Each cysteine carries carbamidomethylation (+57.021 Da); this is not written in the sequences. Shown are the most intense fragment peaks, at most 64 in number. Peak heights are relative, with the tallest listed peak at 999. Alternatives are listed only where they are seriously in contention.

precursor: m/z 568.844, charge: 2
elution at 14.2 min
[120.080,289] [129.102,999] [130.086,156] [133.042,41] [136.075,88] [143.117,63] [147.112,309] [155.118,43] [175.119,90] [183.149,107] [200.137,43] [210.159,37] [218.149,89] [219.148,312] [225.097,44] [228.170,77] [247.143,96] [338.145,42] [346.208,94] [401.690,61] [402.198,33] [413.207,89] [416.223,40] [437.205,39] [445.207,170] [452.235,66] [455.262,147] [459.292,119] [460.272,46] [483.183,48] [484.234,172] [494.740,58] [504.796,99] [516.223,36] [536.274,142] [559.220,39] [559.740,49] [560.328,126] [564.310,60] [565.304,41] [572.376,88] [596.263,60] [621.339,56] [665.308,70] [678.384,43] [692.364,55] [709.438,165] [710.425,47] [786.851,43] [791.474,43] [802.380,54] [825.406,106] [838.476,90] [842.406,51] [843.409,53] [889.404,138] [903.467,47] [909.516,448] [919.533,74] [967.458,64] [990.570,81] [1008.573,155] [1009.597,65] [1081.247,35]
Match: KVAEHILGAAK (99%)
Elemental formula: C51H89N15O14 | Cleavages seen: 9 of 10 | Order taken from the database: G8-A9
What each peak is:
mz,ion
129.102,y1-18
130.086,y1-17
147.112,y1
200.137,y2-18
210.159,b2-18
218.149,y2
228.170,b2
338.145,int(AEH)
346.208,y4
455.262,y9(2+)
459.292,y5
460.272,b9(2+)
504.796,y10(2+)
560.328,precursor-17(2+)
565.304,b5
572.376,y6
678.384,b6
709.438,y7
791.474,b7
838.476,y8
909.516,y9
919.533,b9
990.570,b10
1008.573,y10

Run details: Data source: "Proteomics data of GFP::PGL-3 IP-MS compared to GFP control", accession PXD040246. Taxon: Caenorhabditis elegans. Recorded for this sample: material: embryos; treatment: heat stress (26 °C); extract: GFP-Trap immunoprecipitation. Digest: trypsin. Which instrument and fragmentation? Orbitrap Exploris 480 and HCD.